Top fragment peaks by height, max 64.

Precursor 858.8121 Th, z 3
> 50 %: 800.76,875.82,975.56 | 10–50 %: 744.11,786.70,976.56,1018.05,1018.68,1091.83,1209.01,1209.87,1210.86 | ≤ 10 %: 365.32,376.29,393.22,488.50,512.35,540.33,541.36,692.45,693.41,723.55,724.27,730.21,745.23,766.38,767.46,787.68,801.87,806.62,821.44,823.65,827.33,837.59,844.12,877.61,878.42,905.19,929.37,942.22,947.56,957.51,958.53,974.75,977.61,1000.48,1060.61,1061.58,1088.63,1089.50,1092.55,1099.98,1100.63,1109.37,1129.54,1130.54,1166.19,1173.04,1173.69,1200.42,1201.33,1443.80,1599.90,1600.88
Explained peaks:
365.32	a_1
376.29	y_1
393.22	b_1
512.35	a_2
540.33	b_2
541.36	b_2 isotope
692.45	y_4
693.41	y_4 isotope
723.55	y_9++
744.11	b_8++
766.38	b_4
767.46	b_4 isotope
800.76	b_9++
821.44	y_5
823.65	y_11++
877.61	b_11++
905.19	y_12++
929.37	b_5
942.22	b_12++
975.56	y_7
976.56	y_7 isotope
1000.48	b_6
1018.05	y_14++
1088.63	y_8
1089.50	y_8 isotope
1091.83	y_15++
1129.54	b_7
1130.54	b_7 isotope
1599.90	b_9
1600.88	b_9 isotope
Best candidate: (tmt)-YFPEYAEK(tmt)IPGESTQK(tmt)
Match confidence: 99%
Close rivals: none
Modifications: a TMT 6/10/11-plex tag on the N-terminus, a TMT 6/10/11-plex tag on K8 and a TMT 6/10/11-plex tag on K16
Formula: C111[13C]12H187N22[15N]3O34
Calculated mass: 2573.3986 Da
Precursor mass error: +6.2 ppm
Share of listed intensity explained: 53%
From protein: Omega-amidase NIT2 (NIT2, Q9NQR4)
Protein's organism: Homo sapiens
Residues the ladder does not order: P3-E4, P10-G11, S13-Q15

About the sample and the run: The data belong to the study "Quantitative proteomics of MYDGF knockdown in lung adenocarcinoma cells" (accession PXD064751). Taxonomy: Homo sapiens. The digestion used trypsin. Measured on Orbitrap Fusion Lumos (CID). Fragment tolerance: 0.5 m/z.